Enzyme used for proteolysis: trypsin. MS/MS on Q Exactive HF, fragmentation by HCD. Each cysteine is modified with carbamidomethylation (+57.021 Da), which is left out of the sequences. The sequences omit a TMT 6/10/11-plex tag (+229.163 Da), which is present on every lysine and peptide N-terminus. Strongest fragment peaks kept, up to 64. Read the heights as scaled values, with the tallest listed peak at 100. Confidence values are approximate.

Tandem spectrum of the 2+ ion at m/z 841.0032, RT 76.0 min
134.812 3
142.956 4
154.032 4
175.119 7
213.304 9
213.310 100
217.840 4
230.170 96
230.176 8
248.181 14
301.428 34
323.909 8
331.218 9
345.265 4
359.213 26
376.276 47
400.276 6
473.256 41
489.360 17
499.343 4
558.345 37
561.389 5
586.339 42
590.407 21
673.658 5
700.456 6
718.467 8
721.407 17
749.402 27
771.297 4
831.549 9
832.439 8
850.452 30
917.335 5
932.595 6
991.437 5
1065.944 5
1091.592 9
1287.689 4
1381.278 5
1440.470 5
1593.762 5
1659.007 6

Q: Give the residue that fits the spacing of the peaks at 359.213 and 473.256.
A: The two peaks differ by 114.043; this matches asparagine (N), residue mass 114.043.

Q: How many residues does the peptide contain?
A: The peptide is 10 residues long.

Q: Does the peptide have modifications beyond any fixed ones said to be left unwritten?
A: No modification to report.

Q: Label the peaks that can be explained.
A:
* 230.170 = cleaved tag
* 331.218 = a_1
* 359.213 = b_1
* 376.276 = y_1
* 473.256 = b_2
* 489.360 = y_2
* 558.345 = a_3
* 586.339 = b_3
* 590.407 = y_3
* 700.456 = y_4-H2O
* 718.467 = y_4
* 721.407 = a_4
* 749.402 = b_4
* 831.549 = y_5
* 832.439 = b_5-H2O
* 850.452 = b_5
* 932.595 = y_6
* 1091.592 = b_7

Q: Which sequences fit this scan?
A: ENLYTIQTLK, probability 99%

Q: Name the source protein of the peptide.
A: Epsin-3 (Epn3, Q91W69), residues 98 to 107.

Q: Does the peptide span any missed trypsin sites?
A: No missed cleavages.